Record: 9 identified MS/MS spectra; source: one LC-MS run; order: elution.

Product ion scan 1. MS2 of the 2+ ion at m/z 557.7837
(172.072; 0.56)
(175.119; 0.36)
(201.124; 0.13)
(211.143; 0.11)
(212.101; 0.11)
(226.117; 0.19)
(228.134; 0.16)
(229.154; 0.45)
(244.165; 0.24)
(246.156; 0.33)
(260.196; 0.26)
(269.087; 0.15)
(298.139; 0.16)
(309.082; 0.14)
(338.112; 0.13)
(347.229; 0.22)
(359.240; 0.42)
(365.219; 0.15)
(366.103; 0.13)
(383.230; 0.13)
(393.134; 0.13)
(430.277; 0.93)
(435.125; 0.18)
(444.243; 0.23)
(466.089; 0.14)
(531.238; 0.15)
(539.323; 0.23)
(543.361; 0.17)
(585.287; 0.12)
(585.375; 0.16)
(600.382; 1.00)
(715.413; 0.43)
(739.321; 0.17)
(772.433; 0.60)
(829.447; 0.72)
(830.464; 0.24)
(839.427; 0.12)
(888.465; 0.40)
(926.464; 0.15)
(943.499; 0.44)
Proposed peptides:
  GNNGGDGLALAR, probability 99%
Precursor neutral mass: 1113.553 Da
Labelled peaks:
172.072: b(2)
175.119: y(1)
246.156: y(2)
269.087: b(3)-NH3
359.240: y(3)
430.277: y(4)
543.361: y(5)
600.382: y(6)
715.413: y(7)
772.433: y(8)
829.447: y(9)
926.464: y(10)-NH3
943.499: y(10)

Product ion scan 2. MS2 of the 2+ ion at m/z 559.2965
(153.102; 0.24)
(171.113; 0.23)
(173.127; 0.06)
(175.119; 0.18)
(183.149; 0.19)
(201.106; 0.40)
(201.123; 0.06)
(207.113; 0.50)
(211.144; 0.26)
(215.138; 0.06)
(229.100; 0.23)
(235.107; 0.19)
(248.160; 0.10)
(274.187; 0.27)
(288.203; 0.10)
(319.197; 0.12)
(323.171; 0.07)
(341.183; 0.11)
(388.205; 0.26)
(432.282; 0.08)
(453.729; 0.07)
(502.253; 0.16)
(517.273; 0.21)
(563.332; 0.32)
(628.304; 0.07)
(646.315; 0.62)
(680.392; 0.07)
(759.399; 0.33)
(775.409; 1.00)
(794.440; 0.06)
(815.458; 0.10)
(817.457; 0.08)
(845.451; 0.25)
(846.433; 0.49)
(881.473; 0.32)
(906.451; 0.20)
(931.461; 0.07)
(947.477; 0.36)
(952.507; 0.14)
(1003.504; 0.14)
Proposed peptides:
  GITSIEEVNR, probability 99%
Precursor neutral mass: 1116.578 Da
Labelled peaks:
153.102: b(2)-H2O
171.113: b(2)
175.119: y(1)
341.183: b(4)-H2O
517.273: y(4)
628.304: y(5)-H2O
646.315: y(5)
759.399: y(6)
846.433: y(7)
947.477: y(8)

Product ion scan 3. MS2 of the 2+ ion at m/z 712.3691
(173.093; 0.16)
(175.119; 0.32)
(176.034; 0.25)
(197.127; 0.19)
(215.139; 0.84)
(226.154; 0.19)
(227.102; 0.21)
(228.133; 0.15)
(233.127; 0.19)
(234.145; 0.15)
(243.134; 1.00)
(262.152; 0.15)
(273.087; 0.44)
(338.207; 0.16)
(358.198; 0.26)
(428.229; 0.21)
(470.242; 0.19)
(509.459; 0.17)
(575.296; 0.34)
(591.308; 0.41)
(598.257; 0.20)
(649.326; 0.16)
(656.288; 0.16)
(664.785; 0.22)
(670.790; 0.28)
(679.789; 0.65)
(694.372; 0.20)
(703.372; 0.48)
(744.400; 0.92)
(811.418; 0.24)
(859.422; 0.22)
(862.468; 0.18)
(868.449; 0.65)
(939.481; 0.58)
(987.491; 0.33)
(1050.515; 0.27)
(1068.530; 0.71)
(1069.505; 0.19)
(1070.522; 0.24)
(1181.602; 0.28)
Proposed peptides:
  ELLEAGVHFGHSK, probability 99%
Precursor neutral mass: 1422.724 Da
Labelled peaks:
215.139: a(2)
228.133: int(AGV)
234.145: y(2)
243.134: b(2)
338.207: b(3)-H2O
428.229: y(4)
470.242: y(9)^2
575.296: y(5)
591.308: y(11)^2
694.372: b(7)-H2O
703.372: parent-H2O^2
811.418: y(7)
868.449: y(8)
939.481: y(9)
1050.515: y(10)-H2O
1068.530: y(10)
1181.602: y(11)

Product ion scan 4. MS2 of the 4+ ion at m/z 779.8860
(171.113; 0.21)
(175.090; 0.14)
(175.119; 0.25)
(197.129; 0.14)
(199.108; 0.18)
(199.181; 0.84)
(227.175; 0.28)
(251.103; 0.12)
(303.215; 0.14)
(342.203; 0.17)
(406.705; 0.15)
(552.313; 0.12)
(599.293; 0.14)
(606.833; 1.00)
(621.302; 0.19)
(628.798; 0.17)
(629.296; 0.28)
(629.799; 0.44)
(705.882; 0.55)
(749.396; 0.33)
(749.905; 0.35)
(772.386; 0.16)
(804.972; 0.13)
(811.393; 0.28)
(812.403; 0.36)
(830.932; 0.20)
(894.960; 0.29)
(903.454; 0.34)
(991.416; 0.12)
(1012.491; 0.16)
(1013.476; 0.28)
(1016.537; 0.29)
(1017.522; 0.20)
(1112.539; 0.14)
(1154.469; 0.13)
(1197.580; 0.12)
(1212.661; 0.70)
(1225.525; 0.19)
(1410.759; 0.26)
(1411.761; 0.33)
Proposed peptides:
  LLDEDKGPNTGGMGAYSPTPVINEEVEKR, probability 90%
Precursor neutral mass: 3115.515 Da
Labelled peaks:
171.113: int(PT-CO)
175.119: y(1)
197.129: int(PV)
199.108: int(PT)
199.181: a(2)
227.175: b(2)
251.103: int(YS)
303.215: y(2)
342.203: b(3)
599.293: b(12)^2
606.833: y(10)^2
705.882: y(12)^2
749.396: y(13)^2
749.905: y(13)^2 iso1
772.386: y(6)-NH3
830.932: y(14)^2
894.960: y(16)^2
903.454: y(7)
1016.537: y(8)
1197.580: b(12)
1212.661: y(10)
1410.759: y(12)
1411.761: y(12) iso1

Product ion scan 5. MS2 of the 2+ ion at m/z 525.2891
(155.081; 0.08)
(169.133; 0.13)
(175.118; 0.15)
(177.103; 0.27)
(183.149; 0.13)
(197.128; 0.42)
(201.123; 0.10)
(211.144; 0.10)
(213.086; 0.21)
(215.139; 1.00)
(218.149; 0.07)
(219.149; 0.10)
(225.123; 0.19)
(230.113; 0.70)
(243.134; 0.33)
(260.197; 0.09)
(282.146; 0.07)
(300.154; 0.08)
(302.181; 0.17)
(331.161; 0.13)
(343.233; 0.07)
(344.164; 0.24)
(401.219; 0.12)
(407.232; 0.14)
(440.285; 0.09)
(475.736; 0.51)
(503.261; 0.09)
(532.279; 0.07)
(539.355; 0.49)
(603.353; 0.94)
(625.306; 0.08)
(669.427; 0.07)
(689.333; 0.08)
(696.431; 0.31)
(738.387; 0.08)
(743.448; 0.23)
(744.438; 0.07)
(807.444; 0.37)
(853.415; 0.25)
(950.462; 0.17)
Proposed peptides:
  EIGFPVM(ox)LK, probability 99%
Precursor neutral mass: 1048.564 Da
Labelled peaks:
215.139: a(2)
225.123: b(2)-H2O
243.134: b(2)
260.197: y(2)
282.146: b(3)-H2O
300.154: b(3)
302.181: y(5)^2
343.233: y(3)-CH4SO
344.164: int(PVM(ox))
401.219: int(GFPV)
407.232: y(3)
539.355: y(5)-CH4SO
603.353: y(5)
743.448: y(7)-CH4SO
807.444: y(7)

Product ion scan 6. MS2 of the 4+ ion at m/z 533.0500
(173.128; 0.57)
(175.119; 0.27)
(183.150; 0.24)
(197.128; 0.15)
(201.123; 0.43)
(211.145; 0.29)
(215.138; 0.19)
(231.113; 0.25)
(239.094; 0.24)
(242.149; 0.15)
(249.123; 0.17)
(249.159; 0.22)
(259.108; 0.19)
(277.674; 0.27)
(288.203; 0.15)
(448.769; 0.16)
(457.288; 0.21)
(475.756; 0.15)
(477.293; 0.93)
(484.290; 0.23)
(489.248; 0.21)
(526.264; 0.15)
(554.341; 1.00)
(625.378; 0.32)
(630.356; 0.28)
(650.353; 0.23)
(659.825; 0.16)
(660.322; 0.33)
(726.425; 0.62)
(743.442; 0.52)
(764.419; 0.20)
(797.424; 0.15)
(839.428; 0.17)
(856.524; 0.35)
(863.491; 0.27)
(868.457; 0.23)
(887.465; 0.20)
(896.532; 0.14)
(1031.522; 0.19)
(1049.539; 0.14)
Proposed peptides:
  EVDKPVFAYIAGITAPPGKR, probability 90%
Precursor neutral mass: 2128.171 Da
Labelled peaks:
175.119: y(1)
197.128: int(PV)
201.123: a(2)
215.138: int(IT)
242.149: int(IAG)
277.674: y(5)^2
448.769: y(9)^2
457.288: y(4)
484.290: y(10)^2
554.341: y(5)
625.378: y(6)
650.353: b(6)-H2O
726.425: y(7)
797.424: b(7)-H2O
868.457: b(8)-H2O
896.532: y(9)
1031.522: b(9)-H2O
1049.539: b(9)

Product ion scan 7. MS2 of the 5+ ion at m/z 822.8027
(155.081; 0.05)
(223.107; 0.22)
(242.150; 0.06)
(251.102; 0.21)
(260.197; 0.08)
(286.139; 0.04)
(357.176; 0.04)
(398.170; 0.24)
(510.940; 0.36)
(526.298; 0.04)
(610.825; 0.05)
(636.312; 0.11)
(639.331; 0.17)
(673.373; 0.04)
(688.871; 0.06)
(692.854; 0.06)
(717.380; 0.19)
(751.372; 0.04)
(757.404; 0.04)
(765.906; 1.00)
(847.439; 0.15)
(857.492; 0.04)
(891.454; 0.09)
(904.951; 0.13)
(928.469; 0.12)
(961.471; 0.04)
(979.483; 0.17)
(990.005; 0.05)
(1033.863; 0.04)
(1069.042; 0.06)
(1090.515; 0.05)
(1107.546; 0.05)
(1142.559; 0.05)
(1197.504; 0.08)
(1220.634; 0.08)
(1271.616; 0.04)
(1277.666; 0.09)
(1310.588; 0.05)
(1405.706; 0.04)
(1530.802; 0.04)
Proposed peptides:
  SYFLQDEEGQIQPTHSISAGLDYPGVGPEHALFHEIK, probability 99%
Precursor neutral mass: 4108.977 Da
Labelled peaks:
155.081: int(PG)
223.107: a(2)
242.150: int(LQ)
251.102: b(2)
260.197: y(2)
286.139: int(GLD)
357.176: int(LQD)
398.170: b(3)
510.940: y(14)^3
526.298: y(4)
610.825: y(10)^2
639.331: y(11)^2
673.373: y(5)
688.871: y(12)^2
717.380: y(13)^2
765.906: y(14)^2
847.439: y(15)^2
857.492: y(7)
891.454: y(25)^3
904.951: y(16)^2
990.005: y(18)^2
1069.042: y(20)^2
1197.504: b(10)
1220.634: y(10)
1277.666: y(11)
1310.588: b(11)
1530.802: y(14)

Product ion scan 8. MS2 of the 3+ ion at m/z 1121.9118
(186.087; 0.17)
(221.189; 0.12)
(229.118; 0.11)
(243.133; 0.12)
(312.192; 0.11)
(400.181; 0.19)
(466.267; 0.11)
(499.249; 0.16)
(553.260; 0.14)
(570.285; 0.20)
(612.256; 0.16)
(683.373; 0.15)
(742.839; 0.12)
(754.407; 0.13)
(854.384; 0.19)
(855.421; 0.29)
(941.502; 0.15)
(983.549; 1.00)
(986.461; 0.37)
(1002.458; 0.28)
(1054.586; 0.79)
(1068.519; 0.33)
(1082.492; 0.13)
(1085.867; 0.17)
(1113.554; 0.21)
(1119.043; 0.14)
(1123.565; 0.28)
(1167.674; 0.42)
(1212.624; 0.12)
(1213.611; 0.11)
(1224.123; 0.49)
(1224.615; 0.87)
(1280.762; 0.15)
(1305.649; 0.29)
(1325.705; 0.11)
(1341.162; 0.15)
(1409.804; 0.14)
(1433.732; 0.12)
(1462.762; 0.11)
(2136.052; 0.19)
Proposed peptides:
  ANVDVAIAYPITPQSETMHLVGDLYAQGYVK, probability 90%
Precursor neutral mass: 3362.714 Da
Labelled peaks:
186.087: b(2)
312.192: int(PIT)
400.181: b(4)
466.267: y(4)
499.249: b(5)
553.260: b(6)-NH3
570.285: b(6)
683.373: b(7)
754.407: b(8)
941.502: y(8)
1068.519: y(19)^2
1113.554: y(10)
1119.043: y(20)^2
1212.624: y(11)
1224.123: y(22)^2
1224.615: y(22)^2 iso1
1305.649: y(23)^2
1325.705: b(13)
1341.162: y(24)^2
1462.762: y(13)
2136.052: y(19)

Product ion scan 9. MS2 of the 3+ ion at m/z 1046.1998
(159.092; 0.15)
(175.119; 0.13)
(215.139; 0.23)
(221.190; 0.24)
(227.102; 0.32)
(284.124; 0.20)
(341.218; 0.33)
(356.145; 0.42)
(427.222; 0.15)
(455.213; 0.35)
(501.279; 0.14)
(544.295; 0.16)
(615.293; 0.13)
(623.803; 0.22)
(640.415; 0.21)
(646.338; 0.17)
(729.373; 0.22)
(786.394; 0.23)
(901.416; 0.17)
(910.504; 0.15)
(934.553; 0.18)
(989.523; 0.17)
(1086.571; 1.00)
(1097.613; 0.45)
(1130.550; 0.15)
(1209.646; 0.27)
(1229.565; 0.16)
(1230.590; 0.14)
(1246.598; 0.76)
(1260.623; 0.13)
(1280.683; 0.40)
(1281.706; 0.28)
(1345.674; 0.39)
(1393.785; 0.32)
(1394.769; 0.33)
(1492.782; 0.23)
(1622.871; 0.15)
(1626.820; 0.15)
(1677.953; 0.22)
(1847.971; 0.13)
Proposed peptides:
  KWVILFFYPADYTFVC(cam)PTELADLAEK, probability 90%
Precursor neutral mass: 3135.578 Da
Labelled peaks:
159.092: Imm-W
284.124: int(PAD)
615.293: y(11)-NH3^2
623.803: y(11)^2
640.415: b(5)
646.338: y(6)
934.553: b(7)
989.523: y(9)
1086.571: y(10)
1097.613: b(8)
1229.565: y(11)-NH3
1246.598: y(11)
1345.674: y(12)
1626.820: b(13)-H2O

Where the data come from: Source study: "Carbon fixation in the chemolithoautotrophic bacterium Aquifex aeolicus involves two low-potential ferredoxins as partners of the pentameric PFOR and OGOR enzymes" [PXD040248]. The sample was taken from Aquifex aeolicus. Experimental condition: strain: VF5; material: cells; medium: SME mineral medium with thiosulfate under H2/CO2; time: late exponential phase; extract: total protein extract (5% SDS), S-Trap digestion. Digestion: trypsin. Acquired on Q Exactive with HCD.